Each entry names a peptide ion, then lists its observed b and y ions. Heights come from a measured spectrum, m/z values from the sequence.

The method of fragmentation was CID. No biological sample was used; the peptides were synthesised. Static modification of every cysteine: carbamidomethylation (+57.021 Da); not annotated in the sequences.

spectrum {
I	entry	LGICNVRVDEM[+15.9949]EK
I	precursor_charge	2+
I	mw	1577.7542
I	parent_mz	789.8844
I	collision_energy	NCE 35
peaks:
276.155 0.05 <y2>, 284.197 0.02 <b3>, 407.224 0.02 <b7^2>, 423.191 0.09 <y3>, 444.228 0.03 <b4>
511.253 0.02 <y8^2>, 514.271 0.05 <b9^2>, 552.233 0.35 <y4>, 558.270 0.02 <b5>, 568.274 0.02 <y9^2>
578.793 0.04 <b10^2>, 648.290 0.13 <y10^2>, 652.310 0.08 <b11^2>, 657.339 0.05 <b6>, 667.260 0.09 <y5>
704.832 0.13 <y11^2>, 716.832 0.10 <b12^2>, 733.342 0.25 <y12^2>, 766.329 0.10 <y6>, 813.440 0.07 <b7>
912.508 0.10 <b8>, 922.430 0.08 <y7>, 1021.498 0.06 <y8>, 1027.535 1.00 <b9>, 1135.541 0.06 <y9>
1156.578 0.32 <b10>, 1295.572 0.03 <y10>, 1303.613 0.09 <b11>, 1408.656 0.01 <y11>, 1432.656 0.11 <b12>
1465.677 0.01 <y12>
}

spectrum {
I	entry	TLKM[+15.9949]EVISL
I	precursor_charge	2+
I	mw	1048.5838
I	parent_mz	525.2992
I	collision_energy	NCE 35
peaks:
215.139 0.07 <b2>, 219.134 0.58 <y2>, 310.160 0.01 <b5^2>, 332.218 0.14 <y3>, 343.234 0.01 <b3>
359.694 0.04 <b6^2>, 416.236 0.12 <b7^2>, 431.286 0.02 <y4>, 459.752 0.52 <b8^2>, 474.775 0.01 <y8^2>
490.269 0.01 <b4>, 560.329 0.01 <y5>, 619.312 0.06 <b5>, 707.364 0.03 <y6>, 718.380 0.37 <b6>
831.464 1.00 <b7>, 835.459 0.32 <y7>, 918.496 0.09 <b8>, 948.543 0.01 <y8>
}

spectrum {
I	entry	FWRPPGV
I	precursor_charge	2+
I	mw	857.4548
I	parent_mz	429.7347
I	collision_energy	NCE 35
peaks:
175.108 0.08 <y2>, 263.161 0.01 <y5^2>, 272.160 0.01 <y3>, 294.158 0.01 <b4^2>, 334.155 0.42 <b2>
342.684 0.03 <b5^2>, 356.200 0.03 <y6^2>, 369.213 0.12 <y4>, 371.195 0.05 <b6^2>, 490.256 0.10 <b3>
525.314 1.00 <y5>, 587.309 0.02 <b4>, 684.362 0.01 <b5>, 711.394 0.14 <y6>, 741.383 0.03 <b6>
}

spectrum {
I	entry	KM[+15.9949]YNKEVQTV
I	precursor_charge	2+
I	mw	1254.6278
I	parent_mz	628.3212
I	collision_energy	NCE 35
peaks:
219.134 0.18 <y2>, 276.138 0.10 <b2>, 347.193 0.15 <y3>, 352.203 0.01 <y6^2>, 405.694 0.06 <b6^2>
439.201 0.08 <b3>, 446.261 0.06 <y4>, 455.229 0.13 <b7^2>, 519.258 0.64 <b8^2>, 553.244 0.14 <b4>
564.274 0.04 <y9^2>, 569.782 1.00 <b9^2>, 575.304 0.07 <y5>, 681.339 0.13 <b5>, 703.398 0.09 <y6>
810.381 0.13 <b6>, 817.441 0.09 <y7>, 909.450 0.69 <b7>, 980.505 0.41 <y8>, 1037.508 0.38 <b8>
1127.540 0.64 <y9>, 1138.556 0.01 <b9>
}

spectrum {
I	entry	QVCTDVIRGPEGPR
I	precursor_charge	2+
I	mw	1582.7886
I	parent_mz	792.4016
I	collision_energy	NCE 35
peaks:
228.134 0.01 <b2>, 272.172 0.03 <y2>, 329.193 0.73 <y3>, 388.165 0.02 <b3>, 441.251 0.04 <y8^2>
458.236 0.04 <y4>, 489.213 0.02 <b4>, 490.785 1.00 <y9^2>, 515.261 0.01 <b9^2>, 548.299 0.10 <y10^2>
555.289 0.10 <y5>, 598.823 0.10 <y11^2>, 604.240 0.11 <b5>, 612.310 0.57 <y6>, 628.309 0.04 <b11^2>
678.838 0.07 <y12^2>, 703.308 0.05 <b6>, 705.346 0.07 <b13^2>, 728.372 0.32 <y13^2>, 768.411 0.05 <y7>
816.392 0.02 <b7>, 881.495 0.05 <y8>, 972.493 0.24 <b8>, 980.564 0.29 <y9>, 1029.515 0.09 <b9>
1095.591 0.02 <y10>, 1126.567 0.01 <b10>, 1196.638 0.02 <y11>, 1255.610 0.69 <b11>, 1312.631 0.02 <b12>
1356.669 0.01 <y12>, 1409.684 0.05 <b13>, 1455.737 0.01 <y13>
}

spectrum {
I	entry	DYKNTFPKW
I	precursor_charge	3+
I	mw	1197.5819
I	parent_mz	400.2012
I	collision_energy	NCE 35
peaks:
167.100 0.01 <y2^2>, 204.100 0.01 <b3^2>, 205.097 0.02 <y1>, 215.626 0.04 <y3^2>, 261.121 0.01 <b4^2>
279.098 0.02 <b2>, 289.160 0.01 <y4^2>, 311.645 0.02 <b5^2>, 333.192 0.03 <y2>, 385.179 0.81 <b6^2>
407.193 0.01 <b3>, 430.245 1.00 <y3>, 433.706 0.01 <b7^2>, 460.753 0.04 <y7^2>, 497.753 0.04 <b8^2>
521.235 0.01 <b4>, 542.285 0.01 <y8^2>, 577.313 0.02 <y4>, 622.283 0.11 <b5>, 678.361 0.01 <y5>
769.352 0.02 <b6>, 866.404 0.01 <b7>
}

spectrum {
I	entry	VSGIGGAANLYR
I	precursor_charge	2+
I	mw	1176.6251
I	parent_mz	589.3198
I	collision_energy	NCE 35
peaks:
175.119 0.04 <y1>, 187.108 0.02 <b2>, 244.129 0.04 <b3>, 338.182 0.12 <y2>, 354.195 0.01 <y6^2>
357.213 0.13 <b4>, 382.706 0.01 <y7^2>, 411.217 0.02 <y8^2>, 414.235 0.06 <b5>, 451.266 0.05 <y3>
467.759 0.05 <y9^2>, 471.256 0.02 <b6>, 496.270 0.20 <y10^2>, 539.786 0.16 <y11^2>, 542.293 0.09 <b7>
565.309 0.14 <y4>, 613.330 0.04 <b8>, 636.346 0.21 <y5>, 707.383 0.07 <y6>, 727.373 0.02 <b9>
764.405 0.29 <y7>, 821.426 1.00 <y8>, 840.457 0.08 <b10>, 934.510 0.05 <y9>, 991.532 0.10 <y10>
1003.521 0.06 <b11>, 1078.564 0.01 <y11>
}

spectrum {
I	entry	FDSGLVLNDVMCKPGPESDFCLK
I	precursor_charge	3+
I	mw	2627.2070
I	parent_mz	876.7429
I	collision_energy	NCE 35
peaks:
260.197 0.01 <y2>, 263.103 0.01 <b2>, 284.152 0.01 <y4^2>, 350.135 0.02 <b3>, 385.181 0.01 <y6^2>
407.156 0.01 <b4>, 420.228 0.02 <y3>, 449.702 0.01 <y7^2>, 498.229 0.02 <y8^2>, 520.240 0.08 <b5>
526.740 0.02 <y9^2>, 567.296 0.09 <y4>, 575.266 0.13 <y10^2>, 619.309 0.15 <b6>, 639.313 0.14 <y11^2>
682.323 0.03 <y5>, 719.329 0.20 <y12^2>, 732.393 0.12 <b7>, 740.352 0.05 <b13^2>, 769.355 0.08 <y6>
784.849 0.30 <y13^2>, 817.389 0.07 <b15^2>, 834.383 0.17 <y14^2>, 846.436 0.14 <b8>, 865.916 0.05 <b16^2>
891.897 0.22 <y15^2>, 898.398 0.03 <y7>, 930.437 0.01 <b17^2>, 948.918 0.59 <y16^2>, 961.463 0.04 <b9>
995.450 0.06 <y8>, 1005.460 1.00 <y17^2>, 1031.466 0.06 <b19^2>, 1052.472 0.02 <y9>, 1054.994 0.94 <y18^2>
1060.531 0.07 <b10>, 1105.001 0.02 <b20^2>, 1111.536 0.12 <y19^2>, 1140.047 0.11 <y20^2>, 1149.525 0.17 <y10>
1183.563 0.22 <y21^2>, 1185.016 0.18 <b21^2>, 1191.571 0.05 <b11>, 1241.077 0.13 <y22^2>, 1241.558 0.11 <b22^2>
1277.620 0.01 <y11>, 1351.602 0.04 <b12>, 1437.650 0.01 <y12>, 1479.697 0.05 <b13>, 1568.691 0.01 <y13>
1576.750 0.01 <b14>, 1782.786 0.01 <y15>
}